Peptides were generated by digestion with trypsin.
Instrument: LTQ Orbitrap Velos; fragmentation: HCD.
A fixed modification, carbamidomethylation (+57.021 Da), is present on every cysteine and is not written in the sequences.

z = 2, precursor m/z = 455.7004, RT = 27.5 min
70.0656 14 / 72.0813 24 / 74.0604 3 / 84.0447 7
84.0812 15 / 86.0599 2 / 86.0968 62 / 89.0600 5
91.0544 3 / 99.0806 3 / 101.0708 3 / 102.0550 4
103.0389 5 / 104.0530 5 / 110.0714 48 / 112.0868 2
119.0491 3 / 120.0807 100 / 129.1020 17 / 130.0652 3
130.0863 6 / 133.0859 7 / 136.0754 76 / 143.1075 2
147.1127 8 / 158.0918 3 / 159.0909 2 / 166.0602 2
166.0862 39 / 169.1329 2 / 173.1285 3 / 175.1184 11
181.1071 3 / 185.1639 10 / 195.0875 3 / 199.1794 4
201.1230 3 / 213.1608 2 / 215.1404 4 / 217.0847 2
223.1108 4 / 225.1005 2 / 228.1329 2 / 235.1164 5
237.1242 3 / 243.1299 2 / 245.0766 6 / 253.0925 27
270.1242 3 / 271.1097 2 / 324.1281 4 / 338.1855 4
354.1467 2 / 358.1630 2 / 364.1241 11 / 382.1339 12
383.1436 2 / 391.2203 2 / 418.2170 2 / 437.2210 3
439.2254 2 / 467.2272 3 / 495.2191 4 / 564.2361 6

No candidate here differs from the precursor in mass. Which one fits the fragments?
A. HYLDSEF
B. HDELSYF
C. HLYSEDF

B. Matched b and y fragment ions: 1 for A, 4 for B and 1 for C.

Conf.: highly likely
Ions assigned: E-H2O immonium at 84.0447, L/I immonium at 86.0968, E immonium at 102.0550, H immonium at 110.0714, F immonium at 120.0807, Y immonium at 136.0754, y1 at 166.0862, internal LS-CO at 173.1285, internal LS at 201.1230, a2 at 225.1005, internal DE at 245.0766, b2 at 253.0925, a3 at 354.1467, internal DEL at 358.1630, b3-H2O at 364.1241, b3 at 382.1339, a4 at 467.2272, b4 at 495.2191, b5-H2O at 564.2361